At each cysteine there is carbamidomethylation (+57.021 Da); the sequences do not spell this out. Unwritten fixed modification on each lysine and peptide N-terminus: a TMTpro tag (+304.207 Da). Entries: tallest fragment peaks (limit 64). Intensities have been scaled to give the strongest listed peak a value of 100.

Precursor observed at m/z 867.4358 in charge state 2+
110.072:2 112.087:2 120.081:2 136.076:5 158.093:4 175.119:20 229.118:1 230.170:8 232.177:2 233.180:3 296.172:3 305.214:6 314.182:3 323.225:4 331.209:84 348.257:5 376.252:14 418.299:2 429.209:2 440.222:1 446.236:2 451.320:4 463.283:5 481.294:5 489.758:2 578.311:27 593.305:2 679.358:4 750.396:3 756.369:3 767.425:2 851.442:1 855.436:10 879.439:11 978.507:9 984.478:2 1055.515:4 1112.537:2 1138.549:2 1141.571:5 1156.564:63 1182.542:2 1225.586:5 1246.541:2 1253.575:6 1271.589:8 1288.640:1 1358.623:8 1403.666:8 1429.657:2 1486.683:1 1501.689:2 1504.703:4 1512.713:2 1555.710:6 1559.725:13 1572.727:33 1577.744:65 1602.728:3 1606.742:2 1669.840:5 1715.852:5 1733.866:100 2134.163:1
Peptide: ASN(deam)TAEVYFDGVR
Match probability: 99%
Competing matches: none found
Modified residues: deamidation on N3
Formula: C70[13C]7H117N17[15N]2O26
Theoretical neutral mass: 1732.8593 Da
Error: -1.3 ppm
Intensity explained: 69%
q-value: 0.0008
Neutral mass: 1732.857 Da
Stretches of unproven order: G11-V12
Labelled peaks: 175.119 y1, 331.209 y3, 446.236 y4, 593.305 y5, 756.369 y6, 855.436 y7, 984.478 y8, 1055.515 y9, 1156.564 y10, 1271.589 y11, 1358.623 y12, 376.252 b1, 463.283 b2, 578.311 b3, 679.358 b4, 750.396 b5, 879.439 b6, 978.507 b7, 1141.571 b8, 1288.640 b9, 1403.666 b10, 158.093 y1-NH3, 314.182 y3-NH3, 429.209 y4-NH3, 1138.549 y10-H2O, 1253.575 y11-H2O, 348.257 a1, 851.442 a6, 1733.866 p, 229.118 int EV, 112.087 Imm-R-NH3, 120.081 Imm-F, 136.076 Imm-Y, 305.214 tag ion

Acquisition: The sample was prepared from Python bivittatus. Conditions of this sample: material: heart ventricle tissue; mixed: pooled feeding timepoints (TMT multiplex). Protein digestion was performed with trypsin. Mass spectrometer: Q Exactive HF-X. Fragment m/z values are singly charged equivalents where a charge could be assigned, and as recorded otherwise.